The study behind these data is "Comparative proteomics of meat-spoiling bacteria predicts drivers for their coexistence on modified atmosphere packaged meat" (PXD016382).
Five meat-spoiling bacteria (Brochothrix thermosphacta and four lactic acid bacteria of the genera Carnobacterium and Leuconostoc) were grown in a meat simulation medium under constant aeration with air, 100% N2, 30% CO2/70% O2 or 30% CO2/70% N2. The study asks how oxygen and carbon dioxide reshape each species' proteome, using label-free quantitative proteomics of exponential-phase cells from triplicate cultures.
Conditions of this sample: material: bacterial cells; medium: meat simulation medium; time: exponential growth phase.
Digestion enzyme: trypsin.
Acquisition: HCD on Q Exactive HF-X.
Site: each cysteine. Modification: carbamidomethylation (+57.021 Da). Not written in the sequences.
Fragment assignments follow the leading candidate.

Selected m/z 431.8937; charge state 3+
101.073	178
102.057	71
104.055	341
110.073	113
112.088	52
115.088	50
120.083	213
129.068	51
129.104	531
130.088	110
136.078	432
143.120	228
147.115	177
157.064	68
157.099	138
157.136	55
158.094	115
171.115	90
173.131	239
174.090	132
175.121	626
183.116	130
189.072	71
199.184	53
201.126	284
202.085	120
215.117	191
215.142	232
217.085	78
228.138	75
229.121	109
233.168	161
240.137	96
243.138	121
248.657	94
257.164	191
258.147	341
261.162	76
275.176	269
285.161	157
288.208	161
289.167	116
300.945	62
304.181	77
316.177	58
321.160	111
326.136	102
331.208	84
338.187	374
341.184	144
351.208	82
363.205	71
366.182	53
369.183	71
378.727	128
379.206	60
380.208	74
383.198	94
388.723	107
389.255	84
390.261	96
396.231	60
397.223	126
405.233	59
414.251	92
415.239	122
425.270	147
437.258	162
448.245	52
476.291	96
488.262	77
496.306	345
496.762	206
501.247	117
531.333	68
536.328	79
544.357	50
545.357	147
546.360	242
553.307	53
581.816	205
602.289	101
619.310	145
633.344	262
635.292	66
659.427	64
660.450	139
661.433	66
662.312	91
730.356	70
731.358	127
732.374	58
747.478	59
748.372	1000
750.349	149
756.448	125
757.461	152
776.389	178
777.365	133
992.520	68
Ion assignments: 175.121 [y1]; 363.205 [y3]; 476.291 [y4]; 331.208 [y6++]; 388.723 [y7++]; 992.520 [y9]; 496.762 [y9++]; 553.307 [y10++]; 581.816 [y11++]; 189.072 [b2]; 158.094 [y1-NH3]; 380.208 [y7-NH3++]; 102.057 [imm E]; 104.055 [imm M]; 112.088 [imm R-NH3]
Best candidate: MGLSEN[+0.9840]GKLTSR
Certainty: 90%
Error: +15.3 ppm
Share of listed intensity explained: 15%
Protein match: Ethanolamine ammonia-lyase large subunit (eutB, A0A1D2LK93)
Location: 434-445
Precursor neutral mass: 1292.659 Da
Order taken from the database: S4-E5, G7-K8, T10-S11